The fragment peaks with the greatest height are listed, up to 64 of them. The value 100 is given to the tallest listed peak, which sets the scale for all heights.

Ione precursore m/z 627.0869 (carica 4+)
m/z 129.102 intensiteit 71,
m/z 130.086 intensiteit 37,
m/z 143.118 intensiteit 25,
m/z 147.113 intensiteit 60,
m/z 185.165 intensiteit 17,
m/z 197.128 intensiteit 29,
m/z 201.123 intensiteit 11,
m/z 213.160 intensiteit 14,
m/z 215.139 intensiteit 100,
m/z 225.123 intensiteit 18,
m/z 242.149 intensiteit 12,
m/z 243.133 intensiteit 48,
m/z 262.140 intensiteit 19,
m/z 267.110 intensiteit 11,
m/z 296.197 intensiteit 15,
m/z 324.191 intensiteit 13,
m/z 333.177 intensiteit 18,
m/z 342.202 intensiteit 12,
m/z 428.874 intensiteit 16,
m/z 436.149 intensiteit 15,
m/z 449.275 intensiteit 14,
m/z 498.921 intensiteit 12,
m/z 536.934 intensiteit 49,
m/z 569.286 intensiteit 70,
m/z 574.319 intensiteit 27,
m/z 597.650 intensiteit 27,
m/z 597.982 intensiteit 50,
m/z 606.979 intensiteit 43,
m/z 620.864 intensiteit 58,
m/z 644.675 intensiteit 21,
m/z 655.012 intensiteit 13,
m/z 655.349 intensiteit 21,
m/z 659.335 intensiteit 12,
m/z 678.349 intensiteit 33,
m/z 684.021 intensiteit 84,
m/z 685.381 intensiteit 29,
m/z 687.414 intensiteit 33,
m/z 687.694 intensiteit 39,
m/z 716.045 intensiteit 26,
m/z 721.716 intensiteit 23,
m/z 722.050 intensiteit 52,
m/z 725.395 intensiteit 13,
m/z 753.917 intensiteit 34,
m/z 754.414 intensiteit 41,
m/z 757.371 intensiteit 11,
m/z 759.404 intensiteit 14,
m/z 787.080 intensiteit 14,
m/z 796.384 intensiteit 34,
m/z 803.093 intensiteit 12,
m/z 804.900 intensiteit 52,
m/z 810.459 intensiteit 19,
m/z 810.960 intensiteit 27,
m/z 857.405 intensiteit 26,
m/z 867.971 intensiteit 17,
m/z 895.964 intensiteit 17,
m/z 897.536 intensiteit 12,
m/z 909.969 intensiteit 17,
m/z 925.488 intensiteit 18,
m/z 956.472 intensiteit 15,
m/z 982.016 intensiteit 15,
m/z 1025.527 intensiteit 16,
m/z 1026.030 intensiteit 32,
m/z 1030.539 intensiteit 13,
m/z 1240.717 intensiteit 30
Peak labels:
147.11	y1 +K
262.14	y2 +D
333.18	y3 +A
574.32	y5 +QL
897.54	y8 +PLI
449.28	y8^2
428.87	b9^3
498.92	b11^3 +LP
804.90	b12^2 +N
536.93	b12^3
569.29	b13^3 +P
909.97	b14^2 +L
606.98	b14^3
644.68	b15^3 +I
1030.54	b16^2 +Q
787.08	b19^3 +LAD
129.10	y1-18
130.09	y1-17
796.38	b12-17^2
Candidates, best first:
1) VMC[Carbamidomethyl]FYRRRDLPNPLIQLADK (0.99)
Modified residues: carbamidomethylation on C3
Theoretical neutral mass: 2504.3144 Da
Precursor mass error: +1.6 ppm
Cleavages seen: 10 of 19
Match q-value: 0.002
From protein: Metastasis-associated protein MTA3 (LOC113504993, A0A7E5WRR6)
Location: 42-61
Protein's organism: Trichoplusia ni
Residues whose order the peaks leave open: V1-D9, L10-P11

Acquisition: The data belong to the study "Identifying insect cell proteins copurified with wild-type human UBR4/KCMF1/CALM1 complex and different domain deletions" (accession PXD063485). Derived from Trichoplusia ni. Experimental condition: strain: High Five cells; material: purified recombinant human UBR4/KCMF1/CALM1 complex with copurified insect proteins; extract: HisTrap affinity and size-exclusion purification. The protease used was trypsin. Fragmentation was carried out by HCD, with Orbitrap Exploris 480 as the instrument.